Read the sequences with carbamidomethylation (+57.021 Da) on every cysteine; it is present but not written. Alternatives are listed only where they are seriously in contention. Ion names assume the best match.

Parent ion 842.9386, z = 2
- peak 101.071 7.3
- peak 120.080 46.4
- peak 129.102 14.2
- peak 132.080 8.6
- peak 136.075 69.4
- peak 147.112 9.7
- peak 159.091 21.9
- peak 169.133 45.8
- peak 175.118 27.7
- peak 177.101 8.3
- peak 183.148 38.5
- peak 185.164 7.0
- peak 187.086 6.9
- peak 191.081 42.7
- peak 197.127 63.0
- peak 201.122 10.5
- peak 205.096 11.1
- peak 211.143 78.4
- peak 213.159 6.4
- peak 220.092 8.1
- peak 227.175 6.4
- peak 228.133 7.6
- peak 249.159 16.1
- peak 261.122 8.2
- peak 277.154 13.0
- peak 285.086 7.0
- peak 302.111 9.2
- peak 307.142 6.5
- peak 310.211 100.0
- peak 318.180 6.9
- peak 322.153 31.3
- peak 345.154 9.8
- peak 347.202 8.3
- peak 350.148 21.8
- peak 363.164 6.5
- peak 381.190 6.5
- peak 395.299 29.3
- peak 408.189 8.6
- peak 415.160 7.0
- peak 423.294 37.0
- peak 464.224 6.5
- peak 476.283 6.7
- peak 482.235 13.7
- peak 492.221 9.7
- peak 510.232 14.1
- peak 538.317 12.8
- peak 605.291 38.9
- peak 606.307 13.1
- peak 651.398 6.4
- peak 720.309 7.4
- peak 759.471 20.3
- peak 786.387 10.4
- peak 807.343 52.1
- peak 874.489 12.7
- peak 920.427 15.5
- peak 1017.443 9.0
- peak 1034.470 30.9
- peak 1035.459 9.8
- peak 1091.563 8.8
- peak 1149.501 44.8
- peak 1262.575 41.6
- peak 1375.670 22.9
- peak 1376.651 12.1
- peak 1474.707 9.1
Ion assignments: 175.12 y1, 347.20 y3, 605.29 y5, 720.31 y6, 807.34 y7, 920.43 y8, 1034.47 y9, 1149.50 y10, 1262.58 y11, 1375.67 y12, 786.39 y14++, 211.14 b2, 310.21 b3, 423.29 b4, 651.40 b6, 1017.44 y9-NH3, 183.15 a2, 395.30 a4, 169.13 int(PV-CO), 185.16 int(VL-CO), 197.13 int(PV), 201.12 int(IS), 213.16 int(VL), 227.18 int(LL), 228.13 int(NI), 538.32 int(PVLLD)
ID: LPVLLDNISDEETAR
Confidence: very high
PTMs: none; Formula: C72H121N19O27; Precursor mass error: -3.1 ppm; Explained intensity: 58%; Bond coverage: 12 of 14; Neutral mass: 1683.863 Da

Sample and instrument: The sample was digested using trypsin. Peptides were fragmented with HCD and the spectra were recorded on Q Exactive.